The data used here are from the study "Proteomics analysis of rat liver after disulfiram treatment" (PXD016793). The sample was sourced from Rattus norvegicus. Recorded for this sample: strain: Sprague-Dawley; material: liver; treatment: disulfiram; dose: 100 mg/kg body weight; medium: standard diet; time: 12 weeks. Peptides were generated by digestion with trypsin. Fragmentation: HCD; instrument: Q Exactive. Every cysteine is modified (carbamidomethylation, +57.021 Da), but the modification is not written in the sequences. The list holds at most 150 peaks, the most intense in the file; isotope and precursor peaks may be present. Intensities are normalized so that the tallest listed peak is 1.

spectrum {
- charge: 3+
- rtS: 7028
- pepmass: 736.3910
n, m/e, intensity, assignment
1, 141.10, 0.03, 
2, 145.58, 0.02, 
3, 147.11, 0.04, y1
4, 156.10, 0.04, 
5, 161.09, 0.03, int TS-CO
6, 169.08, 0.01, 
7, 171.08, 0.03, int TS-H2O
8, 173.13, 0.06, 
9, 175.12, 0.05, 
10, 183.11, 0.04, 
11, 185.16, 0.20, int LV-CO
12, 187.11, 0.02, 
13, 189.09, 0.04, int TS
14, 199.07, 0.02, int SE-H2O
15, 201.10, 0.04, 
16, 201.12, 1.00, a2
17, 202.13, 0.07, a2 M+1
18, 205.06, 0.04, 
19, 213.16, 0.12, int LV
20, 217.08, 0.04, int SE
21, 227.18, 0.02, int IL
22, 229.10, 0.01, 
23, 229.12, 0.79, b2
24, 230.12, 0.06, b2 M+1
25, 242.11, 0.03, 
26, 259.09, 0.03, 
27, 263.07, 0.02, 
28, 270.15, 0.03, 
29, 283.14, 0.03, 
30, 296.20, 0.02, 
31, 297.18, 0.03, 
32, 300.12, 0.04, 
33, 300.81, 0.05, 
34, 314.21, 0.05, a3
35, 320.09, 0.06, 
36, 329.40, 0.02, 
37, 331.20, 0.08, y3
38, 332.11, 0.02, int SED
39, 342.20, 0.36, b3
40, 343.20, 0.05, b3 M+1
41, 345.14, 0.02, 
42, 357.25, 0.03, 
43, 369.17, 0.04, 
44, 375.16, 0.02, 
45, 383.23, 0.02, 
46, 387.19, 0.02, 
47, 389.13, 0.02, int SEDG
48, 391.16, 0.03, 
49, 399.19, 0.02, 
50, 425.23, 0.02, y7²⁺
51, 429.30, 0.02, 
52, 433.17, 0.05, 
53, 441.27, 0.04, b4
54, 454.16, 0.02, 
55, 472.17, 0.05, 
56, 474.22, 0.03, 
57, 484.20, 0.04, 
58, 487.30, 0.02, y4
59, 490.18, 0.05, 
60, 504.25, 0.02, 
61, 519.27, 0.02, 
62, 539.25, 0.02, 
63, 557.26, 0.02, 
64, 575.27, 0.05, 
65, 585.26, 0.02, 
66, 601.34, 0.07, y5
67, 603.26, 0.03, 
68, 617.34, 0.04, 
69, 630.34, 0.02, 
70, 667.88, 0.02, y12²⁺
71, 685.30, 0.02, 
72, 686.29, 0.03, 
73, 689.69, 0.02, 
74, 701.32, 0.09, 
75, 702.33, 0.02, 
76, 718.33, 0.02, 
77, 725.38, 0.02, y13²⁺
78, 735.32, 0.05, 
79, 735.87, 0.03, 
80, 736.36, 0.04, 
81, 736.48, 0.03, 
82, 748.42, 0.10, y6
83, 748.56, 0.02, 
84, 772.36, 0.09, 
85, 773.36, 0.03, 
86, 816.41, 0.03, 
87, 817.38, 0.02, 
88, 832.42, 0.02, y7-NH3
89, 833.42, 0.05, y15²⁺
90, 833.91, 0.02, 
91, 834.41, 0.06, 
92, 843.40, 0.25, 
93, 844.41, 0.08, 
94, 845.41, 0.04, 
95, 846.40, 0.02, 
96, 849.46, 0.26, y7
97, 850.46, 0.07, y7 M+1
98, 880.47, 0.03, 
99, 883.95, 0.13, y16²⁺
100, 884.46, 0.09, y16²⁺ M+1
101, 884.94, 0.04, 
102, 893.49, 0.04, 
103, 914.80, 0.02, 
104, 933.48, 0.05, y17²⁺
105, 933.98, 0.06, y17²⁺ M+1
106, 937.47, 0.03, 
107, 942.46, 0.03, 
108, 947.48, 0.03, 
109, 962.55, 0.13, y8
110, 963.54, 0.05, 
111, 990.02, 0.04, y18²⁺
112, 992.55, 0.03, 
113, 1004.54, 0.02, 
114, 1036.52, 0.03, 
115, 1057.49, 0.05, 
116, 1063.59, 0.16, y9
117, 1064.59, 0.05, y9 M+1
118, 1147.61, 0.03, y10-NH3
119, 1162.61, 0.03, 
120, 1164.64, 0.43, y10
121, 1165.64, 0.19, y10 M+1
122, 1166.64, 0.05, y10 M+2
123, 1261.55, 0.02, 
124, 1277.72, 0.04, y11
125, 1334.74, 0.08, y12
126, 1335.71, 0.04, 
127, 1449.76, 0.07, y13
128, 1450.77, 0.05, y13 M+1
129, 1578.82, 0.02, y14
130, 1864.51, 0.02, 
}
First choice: DILVTSEDGITTITFNRPSK (0.99)
Mods: none; Mass error: +1.4 ppm; Matched intensity: 65%; Cleavages seen: 17 of 19; Measured neutral mass: 2206.151 Da; Order taken from the database: D1-I2, P18-S19
Another precursor seems to contribute: AGYTDQVVIGM[Oxidation]DVAASEFYR, 3+, precursor 736.68. Ions: 175.12 (y1), 701.32 (y5), 772.36 (y6), 843.40 (y7), 947.48 (b9), 1057.49 (y9), 1261.55 (y11)